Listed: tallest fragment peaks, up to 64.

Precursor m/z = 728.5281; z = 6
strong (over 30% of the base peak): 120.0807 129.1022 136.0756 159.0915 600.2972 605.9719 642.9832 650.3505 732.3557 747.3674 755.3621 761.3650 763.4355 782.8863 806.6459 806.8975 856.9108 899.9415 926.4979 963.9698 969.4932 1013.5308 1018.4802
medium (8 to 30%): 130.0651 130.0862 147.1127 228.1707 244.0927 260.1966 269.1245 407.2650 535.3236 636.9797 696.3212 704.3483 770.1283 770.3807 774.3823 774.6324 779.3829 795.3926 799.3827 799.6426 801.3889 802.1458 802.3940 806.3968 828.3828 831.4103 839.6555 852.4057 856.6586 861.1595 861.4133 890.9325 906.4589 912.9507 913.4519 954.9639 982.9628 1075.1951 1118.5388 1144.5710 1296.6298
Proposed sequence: EQHIRDMQARLDAPHQPGNSFLDRPPSQMSYLDQFLK - 99%
Mods: none; Formula: C190H293N57O58S2; Mass error: +1.8 ppm; Matched intensity: 61%; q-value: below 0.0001; Stretches of unproven order: E1-D6, M7-D12, P17-N19, D23-Q28
Peak identities: imm(F) 120.0807, y(1)-H2O 129.1022, y(1)-NH3 130.0862, imm(Y) 136.0756, y(1) 147.1127, internal DQ 244.0927, y(2) 260.1966, internal PGN 269.1245, y(3) 407.2650, y(4) 535.3236, b(15)+++ 600.2972, b(16)+++ 642.9832, y(5) 650.3505, b(19)+++ 732.3557, b(12)++ 747.3674, b(20)+++ 761.3650, y(6) 763.4355, b(6) 779.3829, b(13)++ 782.8863, b(14)++ 831.4103, b(15)-H2O++ 890.9325, b(15)++ 899.9415, y(15)++ 912.9507, y(15)++ isotope 913.4519, y(7) 926.4979, b(16)-H2O++ 954.9639, b(16)++ 963.9698, y(16)++ 969.4932, y(8) 1013.5308, b(29)+++ 1118.5388, y(9) 1144.5710

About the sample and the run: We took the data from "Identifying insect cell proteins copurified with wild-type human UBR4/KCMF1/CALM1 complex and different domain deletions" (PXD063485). Material from Trichoplusia ni was analysed. Sample details: strain: High Five cells; material: purified recombinant human UBR4/KCMF1/CALM1 complex with copurified insect proteins; extract: HisTrap affinity and size-exclusion purification. Proteins were cut into peptides with trypsin. Run on Orbitrap Exploris 480, fragmented with HCD.